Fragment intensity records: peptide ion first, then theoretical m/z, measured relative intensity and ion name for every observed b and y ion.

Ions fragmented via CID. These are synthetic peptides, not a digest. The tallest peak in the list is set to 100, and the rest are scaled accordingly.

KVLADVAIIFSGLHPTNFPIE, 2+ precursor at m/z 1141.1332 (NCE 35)
[341.2547,1] (b3)
[358.1973,8] (y3)
[412.2918,4] (b4)
[505.2657,11] (y4)
[527.3188,18] (b5)
[535.8340,1] (b10++)
[562.7904,2] (y10++)
[579.3501,3] (b11++)
[606.3064,2] (y11++)
[607.8608,2] (b12++)
[619.3086,2] (y5)
[626.3872,14] (b6)
[664.4028,3] (b13++)
[679.8406,5] (y12++)
[697.4243,23] (b7)
[720.3563,5] (y6)
[732.9323,3] (b14++)
[736.3826,3] (y13++)
[781.4587,6] (b15++)
[792.9247,8] (y14++)
[810.5084,56] (b8)
[817.4091,55] (y7)
[828.4432,2] (y15++)
[831.9825,2] (b16++)
[889.0040,18] (b17++)
[923.5924,64] (b9)
[935.4909,2] (y17++)
[954.4680,34] (y8)
[962.5382,66] (b18++)
[971.0095,5] (y18++)
[1011.0646,13] (b19++)
[1027.5515,5] (y19++)
[1067.5520,88] (y9)
[1070.6609,39] (b10)
[1077.0857,9] (y20++)
[1124.5735,46] (y10)
[1157.6929,22] (b11)
[1211.6055,58] (y11)
[1214.7144,8] (b12)
[1327.7983,29] (b13)
[1358.6740,100] (y12)
[1464.8573,72] (b14)
[1471.7579,95] (y13)
[1561.9100,2] (b15)
[1584.8420,31] (y14)
[1655.8792,35] (y15)
[1662.9578,6] (b16)
[1754.9476,18] (y16)
[1777.0007,13] (b17)
[1869.9745,6] (y17)
[1924.0691,27] (b18)
[1941.0116,5] (y18)

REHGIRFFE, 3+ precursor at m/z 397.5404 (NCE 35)
[143.5791,2] (b2++)
[148.0604,19] (y1)
[212.1086,41] (b3++)
[240.6193,12] (b4++)
[286.1510,17] (b2)
[295.1288,9] (y2)
[297.1613,13] (b5++)
[299.6528,12] (y4++)
[375.2119,22] (b6++)
[384.7056,6] (y6++)
[423.2099,20] (b3)
[442.1973,1] (y3)
[448.7461,24] (b7++)
[453.2350,12] (y7++)
[480.2314,9] (b4)
[522.2803,100] (b8++)
[593.3154,3] (b5)
[598.2984,18] (y4)
[711.3824,8] (y5)
[768.4039,26] (y6)

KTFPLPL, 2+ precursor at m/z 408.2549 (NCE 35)
[229.1547,88] (y2)
[230.1499,12] (b2)
[342.7076,24] (b6++)
[377.2183,7] (b3)
[439.2915,9] (y4)
[474.2711,1] (b4)
[586.3599,4] (y5)
[587.3552,100] (b5)

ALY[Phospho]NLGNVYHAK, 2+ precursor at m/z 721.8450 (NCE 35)
[218.1499,2] (y2)
[355.2088,11] (y3)
[394.7061,1] (y7++)
[428.1581,17] (b3)
[451.2481,1] (y8++)
[508.2696,2] (y9++)
[518.2722,30] (y4)
[542.2010,14] (b4)
[613.2737,5] (b10++)
[617.3406,17] (y5)
[629.7844,37] (y10++)
[648.7923,5] (b11++)
[655.2851,32] (b5)
[686.3265,11] (y11++)
[712.3066,100] (b6)
[731.3835,12] (y6)
[788.4050,69] (y7)
[826.3495,6] (b7)
[901.4890,18] (y8)
[925.4179,14] (b8)
[1015.5320,23] (y9)
[1088.4812,8] (b9)
[1225.5402,12] (b10)
[1258.5616,7] (y10)
[1296.5773,10] (b11)

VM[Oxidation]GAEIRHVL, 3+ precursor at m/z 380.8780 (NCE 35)
[132.1019,3] (y1)
[231.1703,4] (y2)
[247.1111,6] (b2)
[262.6688,1] (y4++)
[304.1326,2] (b3)
[319.2108,68] (y5++)
[368.2292,4] (y3)
[375.1697,3] (b4)
[419.2507,1] (y7++)
[447.7614,100] (y8++)
[455.7318,28] (b8++)
[504.2122,13] (b5)
[505.2660,32] (b9++)
[521.2791,66] (y9++)
[524.3303,2] (y4)
[637.4144,1] (y5)

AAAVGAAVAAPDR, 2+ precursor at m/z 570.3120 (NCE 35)
[214.1186,4] (b3)
[313.1870,6] (b4)
[314.6743,2] (y6++)
[370.2085,3] (b5)
[387.1987,59] (y3)
[414.2221,1] (y9++)
[441.2456,9] (b6)
[458.2358,100] (y4)
[463.7563,4] (y10++)
[499.2749,7] (y11++)
[512.2827,23] (b7)
[529.2729,45] (y5)
[534.7935,4] (y12++)
[611.3511,36] (b8)
[628.3413,25] (y6)
[682.3882,85] (b9)
[699.3784,15] (y7)
[753.4254,52] (b10)
[770.4155,5] (y8)
[827.4370,25] (y9)
[926.5054,2] (y10)

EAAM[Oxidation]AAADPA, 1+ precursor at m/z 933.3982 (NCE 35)
[419.1595,2] (b4)
[490.1966,4] (b5)
[561.2337,7] (b6)
[632.2708,23] (b7)
[733.3185,2] (y8)
[747.2978,100] (b8)

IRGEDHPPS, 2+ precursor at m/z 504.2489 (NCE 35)
[203.1026,14] (y2)
[300.1554,75] (y3)
[341.1456,2] (y6++)
[354.6748,7] (b6++)
[403.2012,8] (b7++)
[437.2143,4] (y4)
[447.7068,1] (y8++)
[451.7276,3] (b8++)
[456.2565,3] (b4)
[552.2413,2] (y5)
[571.2834,12] (b5)
[681.2839,2] (y6)
[708.3423,100] (b6)
[738.3053,2] (y7)
[805.3951,2] (b7)